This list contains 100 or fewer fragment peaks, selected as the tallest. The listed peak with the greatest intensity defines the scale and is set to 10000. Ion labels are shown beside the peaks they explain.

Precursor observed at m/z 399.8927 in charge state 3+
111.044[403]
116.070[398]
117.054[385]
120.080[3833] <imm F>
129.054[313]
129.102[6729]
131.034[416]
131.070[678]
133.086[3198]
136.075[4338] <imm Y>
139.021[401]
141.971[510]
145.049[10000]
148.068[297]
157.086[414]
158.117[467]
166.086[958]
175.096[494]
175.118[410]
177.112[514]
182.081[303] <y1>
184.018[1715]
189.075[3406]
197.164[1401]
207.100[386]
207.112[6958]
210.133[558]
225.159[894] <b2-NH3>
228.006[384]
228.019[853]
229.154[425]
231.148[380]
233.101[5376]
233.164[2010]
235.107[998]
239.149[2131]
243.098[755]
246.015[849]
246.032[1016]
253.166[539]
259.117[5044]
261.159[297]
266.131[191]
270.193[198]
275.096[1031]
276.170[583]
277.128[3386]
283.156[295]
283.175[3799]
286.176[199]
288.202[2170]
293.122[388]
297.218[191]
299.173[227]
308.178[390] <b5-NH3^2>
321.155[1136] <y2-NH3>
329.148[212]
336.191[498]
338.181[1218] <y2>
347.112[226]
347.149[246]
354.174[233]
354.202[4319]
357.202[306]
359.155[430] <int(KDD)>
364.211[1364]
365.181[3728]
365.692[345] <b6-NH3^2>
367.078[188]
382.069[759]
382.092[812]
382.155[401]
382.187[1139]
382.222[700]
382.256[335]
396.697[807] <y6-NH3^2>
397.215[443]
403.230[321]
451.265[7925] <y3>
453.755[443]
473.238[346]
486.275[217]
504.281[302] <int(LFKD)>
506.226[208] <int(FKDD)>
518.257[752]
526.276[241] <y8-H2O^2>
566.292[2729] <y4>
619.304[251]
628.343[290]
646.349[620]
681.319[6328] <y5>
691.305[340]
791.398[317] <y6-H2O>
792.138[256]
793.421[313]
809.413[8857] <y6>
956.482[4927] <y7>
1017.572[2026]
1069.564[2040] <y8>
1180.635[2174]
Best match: KLFKDDIRY
Posterior probability: 0.99
Formula: C56H88N14O15 | Bond coverage: 8 of 8 | From protein: SUMO-activating enzyme subunit 2 (UBA2, Q9UBT2) | Protein positions: 257-265 | Order not shown by the fragments: none

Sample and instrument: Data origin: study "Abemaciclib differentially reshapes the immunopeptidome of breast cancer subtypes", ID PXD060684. Species: Homo sapiens. No protease was added before measurement. Note that the instrument was LTQ FT.